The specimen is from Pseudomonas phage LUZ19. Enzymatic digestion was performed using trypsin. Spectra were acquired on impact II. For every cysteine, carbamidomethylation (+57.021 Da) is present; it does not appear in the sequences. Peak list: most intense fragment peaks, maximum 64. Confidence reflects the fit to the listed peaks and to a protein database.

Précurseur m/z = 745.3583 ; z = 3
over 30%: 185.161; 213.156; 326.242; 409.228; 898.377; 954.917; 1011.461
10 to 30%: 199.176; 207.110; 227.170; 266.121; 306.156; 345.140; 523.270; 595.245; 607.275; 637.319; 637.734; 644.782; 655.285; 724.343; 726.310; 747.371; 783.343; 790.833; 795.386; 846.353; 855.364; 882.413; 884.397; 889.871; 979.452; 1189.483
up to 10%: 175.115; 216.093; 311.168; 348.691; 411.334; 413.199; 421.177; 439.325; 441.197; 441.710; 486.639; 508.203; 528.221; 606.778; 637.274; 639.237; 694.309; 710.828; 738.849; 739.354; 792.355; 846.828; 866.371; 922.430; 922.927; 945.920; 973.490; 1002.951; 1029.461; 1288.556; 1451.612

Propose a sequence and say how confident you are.
1. LVLLSQEYVCM[Oxidation]SASNNPHR | 99%

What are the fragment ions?
b2 213.156
b3 326.242
int. SQE 345.140
y3 409.228
a4 411.334
b4 439.325
y8(2+) 441.710
int. SQEY 508.203
y4 523.270
y10(2+) 595.245
y5 637.319
y11(2+) 644.782
y12-CH4SO(2+) 694.309
y6 724.343
y12(2+) 726.310
parent-H2O(3+) 739.354
y13(2+) 790.833
y7 795.386
y14-NH3(2+) 846.353
y15-CH4SO(2+) 866.371
y8 882.413
y15-NH3(2+) 889.871
y15(2+) 898.377
y16-H2O(2+) 945.920
y16(2+) 954.917
y17-NH3(2+) 1002.951
y17(2+) 1011.461
y9 1029.461
y10 1189.483
y11 1288.556
y12 1451.612

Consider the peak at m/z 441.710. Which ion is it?
m/z 441.710 is y8(2+): the last 8 residues (SASNNPHR), charge 2+.